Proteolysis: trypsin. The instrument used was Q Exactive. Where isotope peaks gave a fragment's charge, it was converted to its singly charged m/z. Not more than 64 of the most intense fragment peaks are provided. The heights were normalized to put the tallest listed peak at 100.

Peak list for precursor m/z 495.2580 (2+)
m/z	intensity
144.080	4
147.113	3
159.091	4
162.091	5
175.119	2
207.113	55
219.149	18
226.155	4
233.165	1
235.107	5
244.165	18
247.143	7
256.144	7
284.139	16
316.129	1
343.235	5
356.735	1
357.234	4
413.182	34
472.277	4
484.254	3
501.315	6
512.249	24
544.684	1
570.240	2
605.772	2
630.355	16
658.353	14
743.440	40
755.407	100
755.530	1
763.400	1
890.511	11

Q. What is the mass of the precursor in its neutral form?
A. In daltons, 988.501, from (m/z − 1.00728) × 2.

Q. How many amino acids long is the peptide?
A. The peptide is 8 residues long.

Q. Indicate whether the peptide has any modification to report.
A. No, nothing to report.

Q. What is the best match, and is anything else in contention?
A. SFPWEVPK
Probability correct: 99%
Other contenders: n/a

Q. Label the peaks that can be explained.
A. y1 at 147.11, y2 at 244.17, y3 at 343.24, y4 at 472.28, y5 at 658.35, y6 at 755.41, b2 at 235.11, y2-H2O at 226.16, a2 at 207.11, PW-CO internal at 256.14, PW internal at 284.14, WE internal at 316.13, PWE internal at 413.18, PWEV internal at 512.25, immonium W at 159.09

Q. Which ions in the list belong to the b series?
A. b2.